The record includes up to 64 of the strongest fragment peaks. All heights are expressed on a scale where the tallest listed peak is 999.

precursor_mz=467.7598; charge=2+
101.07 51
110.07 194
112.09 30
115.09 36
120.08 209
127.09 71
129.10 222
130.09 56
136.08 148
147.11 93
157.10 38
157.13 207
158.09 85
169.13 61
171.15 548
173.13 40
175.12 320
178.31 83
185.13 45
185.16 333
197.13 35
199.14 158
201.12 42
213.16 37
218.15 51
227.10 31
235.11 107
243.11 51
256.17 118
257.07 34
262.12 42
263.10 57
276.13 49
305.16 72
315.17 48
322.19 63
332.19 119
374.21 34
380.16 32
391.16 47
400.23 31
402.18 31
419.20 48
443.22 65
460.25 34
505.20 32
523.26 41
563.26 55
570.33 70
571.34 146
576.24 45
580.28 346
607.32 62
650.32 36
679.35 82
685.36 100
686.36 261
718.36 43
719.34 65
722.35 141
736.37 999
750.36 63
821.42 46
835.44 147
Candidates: {"VVGVGSNFR": "secure"}
Matched intensity: 53%
Backbone bonds with an ion: 7 of 8
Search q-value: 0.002
Protein's organism: Scylla paramamosain
Neutral mass: 933.505 Da
Specificity: one end was not made by the enzyme
Assignments:
immonium R-NH3	112.09
immonium F	120.08
int VG-CO	129.10
int VG	157.10
y1-NH3	158.09
a2	171.15
y1	175.12
b2	199.14
b3	256.17
int NF	262.12
y2-NH3	305.16
y2	322.19
y3-NH3	419.20
y4	523.26
y5-NH3	563.26
y5	580.28
y6	679.35
y7-H2O	718.36
y7-NH3	719.34
y7	736.37
y8	835.44

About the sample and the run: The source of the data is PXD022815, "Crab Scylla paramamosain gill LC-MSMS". Sample from Scylla paramamosain. Proteins were proteolysed with trypsin. Instrument and fragmentation method: Orbitrap Fusion Lumos, HCD.